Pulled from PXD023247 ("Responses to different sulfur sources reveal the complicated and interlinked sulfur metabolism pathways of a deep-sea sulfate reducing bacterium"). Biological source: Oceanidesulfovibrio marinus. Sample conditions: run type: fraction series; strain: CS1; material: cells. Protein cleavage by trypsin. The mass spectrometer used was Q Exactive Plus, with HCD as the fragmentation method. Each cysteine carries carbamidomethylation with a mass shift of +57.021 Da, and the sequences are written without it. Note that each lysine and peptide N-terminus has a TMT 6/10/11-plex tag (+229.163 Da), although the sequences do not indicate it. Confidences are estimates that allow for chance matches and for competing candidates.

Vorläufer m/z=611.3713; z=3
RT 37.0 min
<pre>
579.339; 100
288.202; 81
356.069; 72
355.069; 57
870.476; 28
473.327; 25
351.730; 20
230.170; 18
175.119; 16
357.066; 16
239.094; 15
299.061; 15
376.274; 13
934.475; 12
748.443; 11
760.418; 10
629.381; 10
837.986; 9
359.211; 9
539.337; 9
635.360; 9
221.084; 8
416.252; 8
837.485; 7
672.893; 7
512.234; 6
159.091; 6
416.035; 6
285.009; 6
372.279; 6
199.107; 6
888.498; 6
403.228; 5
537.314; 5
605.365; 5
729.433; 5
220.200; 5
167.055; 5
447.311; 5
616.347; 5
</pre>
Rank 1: KDELEGTLILSR (0.90)
Modifications: only the fixed ones
Formula: C75[13C]8H144N18[15N]2O25
Calculated monoisotopic mass: 1831.0821 Da
Mass error: +5.5 ppm
Share of listed intensity explained: 13%
From protein: Small ribosomal subunit protein bS1 (DQK91_03295, A0A6P1ZKT8)
Residues: 91-102
Marked peaks: 351.73 b2++ | 230.17 intact tag | 175.12 y1 | 416.25 b3++ | 672.89 b8++ | 537.31 b5++ | 605.37 precursor-H2O+++ | 729.43 b9++ | 616.35 b7++